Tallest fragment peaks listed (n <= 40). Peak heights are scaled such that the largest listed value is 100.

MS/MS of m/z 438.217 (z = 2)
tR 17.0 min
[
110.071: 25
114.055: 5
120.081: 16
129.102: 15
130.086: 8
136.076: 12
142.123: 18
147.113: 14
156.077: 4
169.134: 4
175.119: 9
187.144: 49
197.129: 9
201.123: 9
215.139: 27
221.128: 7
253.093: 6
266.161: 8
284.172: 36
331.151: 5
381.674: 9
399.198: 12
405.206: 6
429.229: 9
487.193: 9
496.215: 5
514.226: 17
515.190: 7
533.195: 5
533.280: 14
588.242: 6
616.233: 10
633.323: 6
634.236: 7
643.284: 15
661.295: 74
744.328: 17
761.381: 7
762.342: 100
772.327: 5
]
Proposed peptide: ITFDDHK
Confidence in the match: firm, 99%
Share of listed intensity explained: 76%
Backbone bonds with an ion: 6 of 6
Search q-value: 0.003
Cleavage: one end was not made by the enzyme
Fragment matches: y1+ at 147.113, y2+ at 284.172, y3+ at 399.198, y4+ at 514.226, y5+ at 661.295, y5++ at 331.151, y6+ at 762.342, y6++ at 381.674, b2+ at 215.139, y1-H2O+ at 129.102, y1-NH3+ at 130.086, y2-H2O+ at 266.161, y4-H2O+ at 496.215, y5-H2O+ at 643.284, y6-H2O+ at 744.328, b2-H2O+ at 197.129, a2+ at 187.144, int DH at 253.093, int FDDH at 515.190, imm. H at 110.071, imm. F at 120.081

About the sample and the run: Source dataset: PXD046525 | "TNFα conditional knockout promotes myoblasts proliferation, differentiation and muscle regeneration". Sampled organism(s): Mus musculus. Experimental condition: material: primary myoblasts; genotype: floxed control (Tnf flox); time: 2 days differentiation; extract: nuclear protein fraction. Protease for the digest: trypsin. Measured on Orbitrap Exploris 480 (HCD).